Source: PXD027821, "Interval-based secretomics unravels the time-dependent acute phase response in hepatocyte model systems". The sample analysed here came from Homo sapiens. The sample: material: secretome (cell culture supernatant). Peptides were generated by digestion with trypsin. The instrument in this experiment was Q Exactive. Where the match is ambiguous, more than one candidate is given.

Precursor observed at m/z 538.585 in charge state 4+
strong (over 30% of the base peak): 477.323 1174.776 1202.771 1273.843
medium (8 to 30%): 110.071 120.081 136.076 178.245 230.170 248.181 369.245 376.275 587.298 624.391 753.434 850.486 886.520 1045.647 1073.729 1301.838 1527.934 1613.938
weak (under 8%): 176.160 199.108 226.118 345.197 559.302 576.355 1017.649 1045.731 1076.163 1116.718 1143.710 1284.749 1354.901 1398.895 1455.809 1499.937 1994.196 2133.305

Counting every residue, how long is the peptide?
The peptide has 10 residues.

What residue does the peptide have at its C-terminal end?
K, lysine.

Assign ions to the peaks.
Imm-F: 120.081
cleaved tag: 230.170
y1: 376.275
y2: 477.323
y3: 624.391
y4: 753.434
y5: 850.486
a3: 1045.731
b3: 1073.729
precursor++: 1076.163
a4: 1174.776
b4: 1202.771
a5: 1273.843
b5: 1301.838
b6: 1398.895
a7: 1499.937
b7: 1527.934

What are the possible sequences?
[+229.1629]-K[+229.1629]K[+229.1629]EEVPEFTK[+229.1629]
Match confidence: 99%

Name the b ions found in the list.
b3, b4, b5, b6 and b7.